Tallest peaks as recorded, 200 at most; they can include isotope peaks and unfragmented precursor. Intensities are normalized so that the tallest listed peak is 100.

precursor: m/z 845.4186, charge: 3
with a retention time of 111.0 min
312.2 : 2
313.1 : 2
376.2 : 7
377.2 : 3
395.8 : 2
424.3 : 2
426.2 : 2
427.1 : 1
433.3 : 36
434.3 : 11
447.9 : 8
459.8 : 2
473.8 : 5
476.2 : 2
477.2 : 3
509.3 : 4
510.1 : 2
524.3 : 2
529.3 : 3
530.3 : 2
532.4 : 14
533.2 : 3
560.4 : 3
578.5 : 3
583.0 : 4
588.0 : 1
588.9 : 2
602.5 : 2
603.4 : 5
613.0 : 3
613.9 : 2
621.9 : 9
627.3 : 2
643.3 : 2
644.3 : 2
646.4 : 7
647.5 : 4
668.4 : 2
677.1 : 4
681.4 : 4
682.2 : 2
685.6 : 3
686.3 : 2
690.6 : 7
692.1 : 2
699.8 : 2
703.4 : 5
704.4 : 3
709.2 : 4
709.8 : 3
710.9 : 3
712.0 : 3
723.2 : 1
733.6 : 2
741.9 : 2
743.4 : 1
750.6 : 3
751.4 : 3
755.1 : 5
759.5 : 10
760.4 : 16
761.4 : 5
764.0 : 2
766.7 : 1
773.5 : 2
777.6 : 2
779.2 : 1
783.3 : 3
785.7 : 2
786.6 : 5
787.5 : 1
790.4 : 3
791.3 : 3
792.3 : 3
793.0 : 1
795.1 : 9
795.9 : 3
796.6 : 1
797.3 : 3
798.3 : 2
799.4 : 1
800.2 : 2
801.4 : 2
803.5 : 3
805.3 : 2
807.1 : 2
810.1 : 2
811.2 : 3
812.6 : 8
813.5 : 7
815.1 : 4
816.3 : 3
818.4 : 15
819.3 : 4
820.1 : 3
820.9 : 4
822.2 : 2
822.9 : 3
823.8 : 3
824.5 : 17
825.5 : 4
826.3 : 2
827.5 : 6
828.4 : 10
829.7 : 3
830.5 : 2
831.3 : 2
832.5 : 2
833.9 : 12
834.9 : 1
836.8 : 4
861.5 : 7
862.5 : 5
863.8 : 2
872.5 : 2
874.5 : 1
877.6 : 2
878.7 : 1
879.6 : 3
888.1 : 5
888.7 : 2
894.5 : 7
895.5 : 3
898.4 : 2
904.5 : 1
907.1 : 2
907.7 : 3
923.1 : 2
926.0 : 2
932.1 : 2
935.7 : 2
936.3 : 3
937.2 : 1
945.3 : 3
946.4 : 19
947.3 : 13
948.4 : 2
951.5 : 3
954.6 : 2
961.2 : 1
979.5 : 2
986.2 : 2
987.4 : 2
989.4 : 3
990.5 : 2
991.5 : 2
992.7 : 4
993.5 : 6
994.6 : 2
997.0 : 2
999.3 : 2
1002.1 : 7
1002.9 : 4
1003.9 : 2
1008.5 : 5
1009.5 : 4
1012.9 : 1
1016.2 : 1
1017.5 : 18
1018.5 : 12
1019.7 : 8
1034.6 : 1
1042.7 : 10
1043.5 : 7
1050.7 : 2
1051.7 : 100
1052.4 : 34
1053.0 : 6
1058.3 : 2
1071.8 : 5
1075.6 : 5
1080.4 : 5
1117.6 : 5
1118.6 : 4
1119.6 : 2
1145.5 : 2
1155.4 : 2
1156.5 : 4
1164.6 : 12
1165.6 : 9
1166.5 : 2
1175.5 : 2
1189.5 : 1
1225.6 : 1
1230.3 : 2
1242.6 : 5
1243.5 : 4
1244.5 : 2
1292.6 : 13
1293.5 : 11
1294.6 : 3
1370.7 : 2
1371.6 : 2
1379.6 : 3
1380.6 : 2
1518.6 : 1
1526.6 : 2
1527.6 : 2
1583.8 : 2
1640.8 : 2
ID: (+229.16)-GLENM(+15.99)GVAFQSM(+31.99)MTGGNVGK(+229.16)
Match confidence: 70%
Runners-up: (+229.16)-GLENM(+15.99)GVAFQSMM(+31.99)TGGNVGK(+229.16), probability 15%
The doubt is over which residue is modified.
Protein: Prostaglandin reductase 2 (Ptgr2, Q8VDQ1)
Residues: 321-340
Neutral mass: 2533.234 Da
Peak annotations, taking the likeliest candidate: 1051.7 (b18^2), 433.3 (y2), 946.4 (b7 or y16^2), 1017.5 (b8), 760.4 (y6), 532.4 (y3), 1292.6 (b10), 1018.5 (b8 13C), 1164.6 (b9), 434.3 (y2 13C), 1293.5 (b10 13C), 1042.7 (b18-H2O^2), 828.4 (b13-H2O^2), 759.5 (y12^2), 621.9 (y10^2), 795.1 (y13^2), 1165.6 (b9 13C), 861.5 (y7), 646.4 (y4), 376.2 (y1), 703.4 (y5), 761.4 (y6 13C), 862.5 (y7 13C), 1242.6 (y10), 647.5 (y4 13C), 1243.5 (y10 13C), 704.4 (y5 13C), 533.2 (y3 13C), 1379.6 (b11), 790.4 (b5), 529.3 (b3), 1370.7 (y11), 1380.6 (b11 13C), 1371.6 (y11 13C), 643.3 (b4)

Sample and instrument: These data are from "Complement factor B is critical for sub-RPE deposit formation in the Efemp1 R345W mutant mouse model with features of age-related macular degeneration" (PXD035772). organism=Mus musculus. Digestion was done with trypsin. Fragmentation by CID; spectra measured on Orbitrap Fusion Lumos. Low-resolution MS/MS; allow 0.5 m/z on fragment masses.